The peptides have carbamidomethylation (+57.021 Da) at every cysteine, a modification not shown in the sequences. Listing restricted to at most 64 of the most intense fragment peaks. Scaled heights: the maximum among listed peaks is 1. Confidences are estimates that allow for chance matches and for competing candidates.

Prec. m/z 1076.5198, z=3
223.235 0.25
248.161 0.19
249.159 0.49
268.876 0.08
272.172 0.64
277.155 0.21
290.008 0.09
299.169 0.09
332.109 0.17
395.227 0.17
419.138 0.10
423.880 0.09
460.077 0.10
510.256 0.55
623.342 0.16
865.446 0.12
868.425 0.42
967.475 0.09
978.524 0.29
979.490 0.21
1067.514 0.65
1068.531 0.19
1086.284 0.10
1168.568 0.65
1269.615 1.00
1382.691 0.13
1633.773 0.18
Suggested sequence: YLSKPFEISSEDAQSYLTTAQNMIDFTK - 90%
Formula: C144H219N33O49S
Theoretical neutral mass: 3226.5380 Da
Mass error: -0.1 ppm
Explained intensity: 71%
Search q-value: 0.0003
Source protein: HEPN domain-containing protein (NVIE_006270, A0A060HMM8)
Residues: 228-255
Measured neutral mass: 3226.538 Da
Ion assignments:
248.16: y2
249.16: a2
277.16: b2
332.11: internal-SED
395.23: y3
419.14: internal-SSED
510.26: y4
623.34: y5
865.45: b7
868.43: y7
978.52: b8
1067.51: y9
1168.57: y10
1269.62: y11
1382.69: y12

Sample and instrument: The analysed material came from Nitrososphaera viennensis EN76. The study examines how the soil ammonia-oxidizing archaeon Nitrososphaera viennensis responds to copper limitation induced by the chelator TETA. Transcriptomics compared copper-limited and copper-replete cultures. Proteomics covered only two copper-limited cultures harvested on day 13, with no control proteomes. Conditions of this sample: strain: EN76; material: cells; treatment: copper limitation (TETA chelator); time: 13 days; extract: TRIzol protein extract. Protease: trypsin. Tandem mass spectra were obtained on Q Exactive Plus. Multiply charged fragments may be listed at their singly charged m/z, since the data were charge-deconvoluted.